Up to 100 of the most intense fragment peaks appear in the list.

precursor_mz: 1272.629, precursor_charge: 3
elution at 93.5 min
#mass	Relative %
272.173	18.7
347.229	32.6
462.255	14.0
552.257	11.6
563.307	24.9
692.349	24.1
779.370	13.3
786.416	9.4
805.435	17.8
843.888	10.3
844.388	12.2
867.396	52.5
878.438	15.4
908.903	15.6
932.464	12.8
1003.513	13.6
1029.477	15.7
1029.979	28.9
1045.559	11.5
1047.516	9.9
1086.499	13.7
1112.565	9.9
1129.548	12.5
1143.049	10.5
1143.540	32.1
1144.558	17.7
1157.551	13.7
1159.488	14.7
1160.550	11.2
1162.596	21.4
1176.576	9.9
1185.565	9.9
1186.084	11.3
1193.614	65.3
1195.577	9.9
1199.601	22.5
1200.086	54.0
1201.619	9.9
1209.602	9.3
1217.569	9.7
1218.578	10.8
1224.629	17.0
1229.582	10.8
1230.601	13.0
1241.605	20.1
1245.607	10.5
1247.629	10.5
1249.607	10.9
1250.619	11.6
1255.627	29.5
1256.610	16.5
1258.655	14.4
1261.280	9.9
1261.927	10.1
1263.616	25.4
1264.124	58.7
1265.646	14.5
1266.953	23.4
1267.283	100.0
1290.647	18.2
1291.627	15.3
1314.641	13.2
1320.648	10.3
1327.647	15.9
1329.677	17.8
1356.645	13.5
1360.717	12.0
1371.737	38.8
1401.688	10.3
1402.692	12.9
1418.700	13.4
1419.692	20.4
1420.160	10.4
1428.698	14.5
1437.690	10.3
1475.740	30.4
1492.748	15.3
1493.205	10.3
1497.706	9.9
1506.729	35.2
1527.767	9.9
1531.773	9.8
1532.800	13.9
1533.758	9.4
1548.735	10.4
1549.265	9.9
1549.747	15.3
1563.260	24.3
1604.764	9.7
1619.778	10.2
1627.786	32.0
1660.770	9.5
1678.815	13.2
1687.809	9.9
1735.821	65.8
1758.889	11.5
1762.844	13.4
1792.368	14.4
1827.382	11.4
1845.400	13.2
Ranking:
- HREELSDYEERIEELENLLQQGGSGVIETDLSK (prob. 99%)
Modified residues: none; Elemental formula: C161H259N45O62; Monoisotopic mass: 3814.8497 Da; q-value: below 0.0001; From protein: Thyroid receptor-interacting protein 11 (TRIP11, Q15643); Protein positions: 254-286; Organism: Homo sapiens; Observed mass: 3814.865 Da
Peaks accounted for: 1267.28 -> parent-NH3+++ iso1 | 1264.12 -> b20++ iso1 | 867.40 -> b7+ | 347.23 -> y3+ | 1029.98 -> b16++ iso1 | 1263.62 -> b20++ | 563.31 -> y5+ | 692.35 -> y6+ | 1266.95 -> parent-NH3+++ | 1199.60 -> b19++ | 1162.60 -> y12+ | 1419.69 -> y14+ iso1 | 1290.65 -> y13+ | 805.44 -> y7+ | 1327.65 -> b21++ | 1029.48 -> b16++ | 1159.49 -> b9+ | 462.26 -> y4+ | 1086.50 -> b17++ | 1418.70 -> y14+ | 779.37 -> b12++ | 1402.69 -> y14-NH3+ iso1 | 844.39 -> b13++ iso1 | 552.26 -> b4+ | 1758.89 -> y17+ | 1143.05 -> b18++ | 1401.69 -> y14-NH3+ | 843.89 -> b13++ | 1320.65 -> y24-NH3++ | 1497.71 -> b26-NH3++ | 1531.77 -> y15+

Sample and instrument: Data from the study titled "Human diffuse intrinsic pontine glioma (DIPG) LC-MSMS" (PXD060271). The origin of the sample is Homo sapiens. The enzyme used for digestion was trypsin. Recorded with HCD fragmentation (instrument: Q Exactive HF).